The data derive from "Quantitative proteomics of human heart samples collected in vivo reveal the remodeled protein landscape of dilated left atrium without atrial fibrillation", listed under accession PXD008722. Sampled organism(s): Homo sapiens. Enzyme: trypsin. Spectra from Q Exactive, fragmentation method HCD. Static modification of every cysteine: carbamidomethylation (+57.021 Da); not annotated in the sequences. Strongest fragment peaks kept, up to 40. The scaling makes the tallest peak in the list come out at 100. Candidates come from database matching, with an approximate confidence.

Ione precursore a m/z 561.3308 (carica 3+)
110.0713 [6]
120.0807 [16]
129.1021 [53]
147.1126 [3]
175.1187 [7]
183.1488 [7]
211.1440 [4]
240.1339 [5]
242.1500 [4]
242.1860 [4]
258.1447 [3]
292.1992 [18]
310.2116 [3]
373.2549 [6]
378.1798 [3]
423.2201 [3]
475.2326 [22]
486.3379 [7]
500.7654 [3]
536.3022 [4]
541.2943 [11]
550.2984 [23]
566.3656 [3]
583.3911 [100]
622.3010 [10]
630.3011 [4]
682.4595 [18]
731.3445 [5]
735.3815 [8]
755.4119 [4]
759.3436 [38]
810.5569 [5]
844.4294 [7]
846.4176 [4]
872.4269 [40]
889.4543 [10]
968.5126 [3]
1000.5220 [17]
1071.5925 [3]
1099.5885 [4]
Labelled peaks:
mz,ion
175.1187,y1
373.2549,y3
486.3379,y4
583.3911,y5
292.1992,y5^2
682.4595,y6
810.5569,y7
630.3011,b5
759.3436,b6
872.4269,b7
1000.5220,b8
500.7654,b8^2
1099.5885,b9
550.2984,b9^2
566.3656,y5-NH3
541.2943,b9-H2O^2
731.3445,a6
844.4294,a7
1071.5925,a9
183.1488,internal PL-CO
211.1440,internal PL
242.1860,internal LK
310.2116,internal VPL
Candidate: ACRELELKVPLVVR
Match confidence: 99%
Modified residues: only the fixed ones | Calculated monoisotopic mass: 1680.9709 Da | Backbone bonds with an ion: 8 of 13 | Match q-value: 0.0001 | Species: Homo sapiens | Neutral mass: 1680.971 Da | Residues the ladder does not order: A1-L5